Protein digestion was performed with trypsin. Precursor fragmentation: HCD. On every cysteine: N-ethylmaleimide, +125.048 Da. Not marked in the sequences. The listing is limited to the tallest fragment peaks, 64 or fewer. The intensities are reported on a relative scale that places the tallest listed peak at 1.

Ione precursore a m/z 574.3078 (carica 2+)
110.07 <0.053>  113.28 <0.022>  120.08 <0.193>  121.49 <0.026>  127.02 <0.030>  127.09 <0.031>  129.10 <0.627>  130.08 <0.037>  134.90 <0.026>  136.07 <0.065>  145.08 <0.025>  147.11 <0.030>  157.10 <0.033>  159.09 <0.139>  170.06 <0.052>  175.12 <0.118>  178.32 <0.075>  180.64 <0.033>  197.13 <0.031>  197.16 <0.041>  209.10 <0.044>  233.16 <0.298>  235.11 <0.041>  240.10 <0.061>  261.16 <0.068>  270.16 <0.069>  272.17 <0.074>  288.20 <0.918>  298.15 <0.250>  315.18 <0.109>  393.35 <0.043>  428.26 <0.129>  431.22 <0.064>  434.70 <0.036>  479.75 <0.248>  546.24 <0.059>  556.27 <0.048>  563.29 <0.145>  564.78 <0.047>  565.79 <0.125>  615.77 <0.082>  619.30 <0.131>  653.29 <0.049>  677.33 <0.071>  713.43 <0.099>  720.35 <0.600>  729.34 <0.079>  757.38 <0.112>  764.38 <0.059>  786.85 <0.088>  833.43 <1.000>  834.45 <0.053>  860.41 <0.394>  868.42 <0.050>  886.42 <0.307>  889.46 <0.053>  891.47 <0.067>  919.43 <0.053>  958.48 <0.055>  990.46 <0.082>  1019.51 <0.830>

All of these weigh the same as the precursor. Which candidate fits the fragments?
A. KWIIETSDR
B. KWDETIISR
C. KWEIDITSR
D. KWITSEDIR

It is D, KWITSEDIR. Matched b and y ions by option: 6 for A, 4 for B, 4 for C and 9 for D.

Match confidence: 0.99
Assigned peaks:
mz,ion
159.09,immonium W
175.12,y1
288.20,y2
298.15,b2-NH3
315.18,b2
428.26,b3
565.79,precursor-NH3^2
619.30,y5
720.35,y6
833.43,y7
860.41,b7
1019.51,y8